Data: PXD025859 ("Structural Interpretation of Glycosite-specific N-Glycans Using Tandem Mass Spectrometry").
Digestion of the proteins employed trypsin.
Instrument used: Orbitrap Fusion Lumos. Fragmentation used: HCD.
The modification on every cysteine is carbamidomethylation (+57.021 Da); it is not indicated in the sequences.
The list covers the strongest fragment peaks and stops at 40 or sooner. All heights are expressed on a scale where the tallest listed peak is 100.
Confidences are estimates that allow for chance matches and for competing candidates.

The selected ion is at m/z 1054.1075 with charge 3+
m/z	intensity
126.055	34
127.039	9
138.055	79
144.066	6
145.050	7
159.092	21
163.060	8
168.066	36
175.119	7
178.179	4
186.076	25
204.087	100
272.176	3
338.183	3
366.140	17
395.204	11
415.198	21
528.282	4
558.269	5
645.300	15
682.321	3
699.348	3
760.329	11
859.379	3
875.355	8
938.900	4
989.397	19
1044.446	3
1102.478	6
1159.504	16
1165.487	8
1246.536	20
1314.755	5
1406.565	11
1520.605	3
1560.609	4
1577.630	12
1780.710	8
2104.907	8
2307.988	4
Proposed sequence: LDWLGNCSGLNDDSYGYR with an N-glycan of about 1054 Da, composition not settled, taking the precursor as the M+1 isotope peak - probable, 90%
Measured neutral mass: 3159.301 Da
Explained peaks: oxonium HexNAc at 204.087 | oxonium HexNAc fragment at 138.055 | oxonium HexNAc-2H2O at 168.066 | oxonium HexNAc-H2O at 186.076 | W immonium at 159.092 | b3 at 415.198 | y11 at 1246.536 | y8 at 989.397 | oxonium HexHexNAc at 366.140 | y10 at 1159.504 | y5 at 645.300 | y14 at 1577.630 | y3 at 395.204 | y12 at 1406.565 | y6 at 760.329 | y7 at 875.355 | Y0 at 2104.907 | y1 at 175.119 | oxonium HexNAc fragment at 144.066 | y9 at 1102.478 | y4 at 558.269 | Y1 at 2307.988 | y14-NH3 at 1560.609 | y16++ at 938.900 | b4 at 528.282 | b7 at 859.379 | y13 at 1520.605 | b6-NH3 at 682.321 | b6 at 699.348 | y2 at 338.183